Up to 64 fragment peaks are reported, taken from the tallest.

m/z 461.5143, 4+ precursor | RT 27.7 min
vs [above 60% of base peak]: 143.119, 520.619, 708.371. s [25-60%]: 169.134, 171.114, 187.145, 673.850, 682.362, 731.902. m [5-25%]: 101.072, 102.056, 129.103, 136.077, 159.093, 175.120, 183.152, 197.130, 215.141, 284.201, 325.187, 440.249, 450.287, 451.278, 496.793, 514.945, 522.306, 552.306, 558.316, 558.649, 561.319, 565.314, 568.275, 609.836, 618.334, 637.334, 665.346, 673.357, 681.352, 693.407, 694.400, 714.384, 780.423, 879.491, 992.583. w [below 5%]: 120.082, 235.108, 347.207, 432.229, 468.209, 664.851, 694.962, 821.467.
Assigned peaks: 175.12 (y1), 450.29 (y3), 565.31 (y4), 693.41 (y5), 347.21 (y5^2), 879.49 (y6), 440.25 (y6^2), 992.58 (y7), 496.79 (y7^2), 561.32 (y8^2), 618.33 (y9^2), 682.36 (y10^2), 731.90 (y11^2), 780.42 (y12^2), 520.62 (y12^3), 558.32 (y13^3), 171.11 (b2), 284.20 (b3), 552.31 (y8-18^2), 673.36 (y10-18^2), 673.85 (y10-17^2), 143.12 (a2), 169.13 (int(PV-28)), 197.13 (int(PV)), 325.19 (int(PVQ)), 568.28 (int(PVQNE)), 101.07 (immonium Q), 102.06 (immonium E), 120.08 (immonium F), 159.09 (immonium W), 558.65 (y13^3 isotope)
Putative peptide: GLLPVQNELWKDKFR, 0.99
Calculated mass: 1842.0152 Da; Precursor mass error: +7.0 ppm; Cleavages seen: 12 of 14; Source protein: CobQ/CobB/MinD/ParA nucleotide binding domain protein (DEACI_4121, A0A8S0W5M2); Residues: 249-263; Residues whose order the peaks leave open: G1-L2, K13-F14

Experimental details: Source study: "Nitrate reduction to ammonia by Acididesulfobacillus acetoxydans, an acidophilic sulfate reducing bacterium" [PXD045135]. Material from Acididesulfobacillus acetoxydans was analysed. Digestion enzyme: trypsin. Fragmentation: HCD; instrument: Orbitrap Exploris 480.